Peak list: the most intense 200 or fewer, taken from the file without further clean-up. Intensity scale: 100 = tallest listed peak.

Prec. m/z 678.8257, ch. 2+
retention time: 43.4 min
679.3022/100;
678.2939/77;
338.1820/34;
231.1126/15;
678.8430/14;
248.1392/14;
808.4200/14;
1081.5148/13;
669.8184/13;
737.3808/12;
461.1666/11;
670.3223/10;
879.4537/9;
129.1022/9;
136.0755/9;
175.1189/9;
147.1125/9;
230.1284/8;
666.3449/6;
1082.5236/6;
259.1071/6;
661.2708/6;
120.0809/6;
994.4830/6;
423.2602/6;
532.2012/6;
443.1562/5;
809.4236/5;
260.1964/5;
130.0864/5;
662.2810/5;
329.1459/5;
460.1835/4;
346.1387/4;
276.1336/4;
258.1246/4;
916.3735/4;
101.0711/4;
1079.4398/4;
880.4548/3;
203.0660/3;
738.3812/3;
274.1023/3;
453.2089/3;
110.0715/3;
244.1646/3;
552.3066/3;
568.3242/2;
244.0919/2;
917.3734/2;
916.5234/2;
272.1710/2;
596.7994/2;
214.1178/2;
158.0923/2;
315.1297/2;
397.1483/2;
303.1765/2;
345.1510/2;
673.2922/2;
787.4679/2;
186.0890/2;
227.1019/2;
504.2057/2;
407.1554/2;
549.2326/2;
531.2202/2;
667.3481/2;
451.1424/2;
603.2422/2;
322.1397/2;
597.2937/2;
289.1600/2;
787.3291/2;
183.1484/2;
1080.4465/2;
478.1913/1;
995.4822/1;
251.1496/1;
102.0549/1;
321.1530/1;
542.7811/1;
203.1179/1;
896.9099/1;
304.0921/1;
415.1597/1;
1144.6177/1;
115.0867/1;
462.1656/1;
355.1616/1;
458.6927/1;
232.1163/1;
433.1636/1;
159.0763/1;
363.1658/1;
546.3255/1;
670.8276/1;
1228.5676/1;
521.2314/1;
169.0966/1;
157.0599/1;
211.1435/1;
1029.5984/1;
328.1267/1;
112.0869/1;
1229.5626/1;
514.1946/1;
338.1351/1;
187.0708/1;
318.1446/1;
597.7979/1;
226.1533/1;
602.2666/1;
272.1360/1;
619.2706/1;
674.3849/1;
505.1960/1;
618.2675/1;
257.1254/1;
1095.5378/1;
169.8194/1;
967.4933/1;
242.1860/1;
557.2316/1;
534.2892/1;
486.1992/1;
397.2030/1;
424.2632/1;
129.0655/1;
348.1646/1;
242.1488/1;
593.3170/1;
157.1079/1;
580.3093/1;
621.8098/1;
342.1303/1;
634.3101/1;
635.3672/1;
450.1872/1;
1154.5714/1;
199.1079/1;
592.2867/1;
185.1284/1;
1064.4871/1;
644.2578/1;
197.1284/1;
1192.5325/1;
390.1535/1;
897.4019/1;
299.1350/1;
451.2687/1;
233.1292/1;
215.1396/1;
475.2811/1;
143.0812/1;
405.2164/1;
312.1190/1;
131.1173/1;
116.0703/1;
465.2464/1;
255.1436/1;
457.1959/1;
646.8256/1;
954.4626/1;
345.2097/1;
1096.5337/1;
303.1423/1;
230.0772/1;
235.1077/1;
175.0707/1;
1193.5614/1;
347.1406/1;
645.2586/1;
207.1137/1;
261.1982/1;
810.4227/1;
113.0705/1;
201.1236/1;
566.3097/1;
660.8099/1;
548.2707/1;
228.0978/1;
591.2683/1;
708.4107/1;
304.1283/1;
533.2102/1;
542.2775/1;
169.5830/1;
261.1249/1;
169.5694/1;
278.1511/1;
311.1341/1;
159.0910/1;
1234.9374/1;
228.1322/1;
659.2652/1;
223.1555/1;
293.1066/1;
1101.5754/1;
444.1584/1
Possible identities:
1) QFSDAAANEYLK [firm, 99%]
Mass error: +0.8 ppm
Backbone bonds with an ion: 10 of 11
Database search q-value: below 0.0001
Observed mass: 1355.637 Da
Order taken from the database: Q1-F2
Matched peaks:
y1	147.1125
y2	260.1964
y3	423.2602
y4	552.3066
y5	666.3449
y6	737.3808
y7	808.4200
y8	879.4537
y9	994.4830
y10	1081.5148
b2	276.1336
b3	363.1658
b4	478.1913
b5	549.2326
y1-H2O	129.1022
y1-NH3	130.0864
y2-H2O	242.1860
y4-H2O	534.2892
y10-NH3	1064.4871
b2-H2O	258.1246
b2-NH3	259.1071
b3-H2O	345.1510
b3-NH3	346.1387
b4-H2O	460.1835
b4-NH3	461.1666
b5-H2O	531.2202
b5-NH3	532.2012
b6-NH3	603.2422
b7-H2O	673.2922
b8-H2O	787.3291
b9-H2O	916.3735
b10-H2O	1079.4398
b11-H2O	1192.5325
a1	101.0711
a2	248.1392
a5	521.2314
precursor-H2O^2	669.8184
AA-CO internal	115.0867
AA internal	143.0812
AN-CO internal	158.0923
DA-CO internal	159.0763
SD-CO internal	175.0707
AN internal	186.0890
DA internal	187.0708
SD internal	203.0660
FS-CO internal	207.1137
FS internal	235.1077
NE internal	244.0919
AAN internal	257.1254
SDA internal	274.1023
ANE internal	315.1297
NEY internal	407.1554
imm(E)	102.0549
imm(F)	120.0809
imm(Y)	136.0755
y2 iso1	261.1982
b3-NH3 iso1	347.1406
y3 iso1	424.2632
b4-NH3 iso1	462.1656
y5 iso1	667.3481
precursor-H2O^2 iso1	670.3223
precursor-H2O^2 iso2	670.8276
y6 iso1	738.3812
y7 iso1	809.4236
y7 iso2	810.4227
y8 iso1	880.4548
b9-H2O iso1	917.3734
y9 iso1	995.4822
b10-H2O iso1	1080.4465
y10 iso1	1082.5236
Probably co-isolated: VNDIELQAQLSK, charge 2, m/z 679.37; its peaks: b2 214.1178, b3 329.1459, y5 546.3255, y6 674.3849, y7 787.4679, y9 1029.5984, y10 1144.6177

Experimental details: Species of origin: Maribacter sp. MAR_2009_72. Sample details: strain: MAR_2009_72 (DSM 29384); material: cells; medium: HaHa_100V with 0.3 g/L casamino acids; treatment: galactose; dose: 2 g/L; time: harvest at OD600 0.25. The protease here was trypsin. MS2 spectra: HCD, acquired on Q Exactive HF.